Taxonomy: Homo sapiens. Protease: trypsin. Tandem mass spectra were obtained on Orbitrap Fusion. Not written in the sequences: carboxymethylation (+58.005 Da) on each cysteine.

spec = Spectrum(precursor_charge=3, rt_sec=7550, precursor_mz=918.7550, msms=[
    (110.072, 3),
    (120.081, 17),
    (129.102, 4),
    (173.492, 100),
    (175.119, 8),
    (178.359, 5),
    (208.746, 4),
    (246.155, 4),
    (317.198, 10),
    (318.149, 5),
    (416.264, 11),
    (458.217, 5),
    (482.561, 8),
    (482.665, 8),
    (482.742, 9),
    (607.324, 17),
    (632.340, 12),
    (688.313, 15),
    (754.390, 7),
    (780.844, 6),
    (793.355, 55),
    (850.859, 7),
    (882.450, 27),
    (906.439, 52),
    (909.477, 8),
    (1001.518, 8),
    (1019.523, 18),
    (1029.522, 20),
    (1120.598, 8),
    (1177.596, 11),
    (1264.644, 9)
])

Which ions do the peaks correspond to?
120.081 -> immonium F, 175.119 -> y1, 246.155 -> y2, 317.198 -> y3, 416.264 -> y4, 607.324 -> b5, 632.340 -> y6, 688.313 -> b11 2+, 754.390 -> b6, 793.355 -> y7, 882.450 -> b7, 906.439 -> y8, 1001.518 -> y9-H2O, 1019.523 -> y9, 1029.522 -> b8, 1177.596 -> y11, 1264.644 -> y12

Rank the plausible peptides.
RTTTFFQFCNADSGTLLCTDVAAR
Certainty: high, 99%

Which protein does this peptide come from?
ATP-dependent RNA helicase DDX18 (DDX18, Q9NVP1), residues 464 to 487.